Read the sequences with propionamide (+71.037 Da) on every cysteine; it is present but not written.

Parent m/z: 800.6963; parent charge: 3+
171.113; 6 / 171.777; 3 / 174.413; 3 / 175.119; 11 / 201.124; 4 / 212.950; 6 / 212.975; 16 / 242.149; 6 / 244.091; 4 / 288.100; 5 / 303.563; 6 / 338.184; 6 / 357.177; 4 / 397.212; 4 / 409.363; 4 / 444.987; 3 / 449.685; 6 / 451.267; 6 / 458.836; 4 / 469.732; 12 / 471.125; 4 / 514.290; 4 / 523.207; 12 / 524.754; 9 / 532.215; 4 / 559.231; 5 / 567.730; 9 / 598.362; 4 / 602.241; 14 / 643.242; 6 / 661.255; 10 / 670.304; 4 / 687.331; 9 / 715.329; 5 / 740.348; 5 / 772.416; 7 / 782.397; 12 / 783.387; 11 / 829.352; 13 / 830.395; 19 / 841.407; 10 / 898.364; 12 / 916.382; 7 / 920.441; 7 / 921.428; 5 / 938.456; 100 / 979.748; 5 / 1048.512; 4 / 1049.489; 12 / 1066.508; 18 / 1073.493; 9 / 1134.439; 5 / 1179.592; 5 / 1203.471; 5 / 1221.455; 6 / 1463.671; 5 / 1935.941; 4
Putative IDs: {"DSFHSSPASM[Oxidation]ASLQPTSSDIYR": "99%"}
Molecular formula: C101H154N28O38S; Error: -1.2 ppm; Share of listed intensity explained: 64%; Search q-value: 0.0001; Source protein: DAB adaptor protein 2 (DAB2, F1N371); Location: 739-760; Organism: Bos taurus; Observed mass: 2399.067 Da; Order not fixed by the main ion series: D1-S6, P7-A8, S17-D19
Peak assignments: y1 (175.119), int SL (201.124), int LQ (242.149), y2 (338.184), b9-H2O++ (449.685), y3 (451.267), y8++ (469.732), b10-H2O++ (523.207), y9-H2O++ (524.754), b10++ (532.215), b11++ (567.730), b12-H2O++ (602.241), b6-H2O (643.242), b6 (661.255), y6 (740.348), b8 (829.352), y7 (841.407), b9-H2O (898.364), b9 (916.382), y8-H2O (920.441), y8-NH3 (921.428), y8 (938.456), y9-H2O (1048.512), y9-NH3 (1049.489), y9 (1066.508), b11 (1134.439), y10 (1179.592), b12-H2O (1203.471)

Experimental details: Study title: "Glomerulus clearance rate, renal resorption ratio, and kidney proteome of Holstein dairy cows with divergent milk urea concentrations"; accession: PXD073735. Sample origin: Bos taurus. Sample conditions: strain: German Holstein; material: kidney cortex and medulla; medium: total mixed ration, 15% crude protein. Digestion protease: trypsin. The instrument used was Q Exactive HF.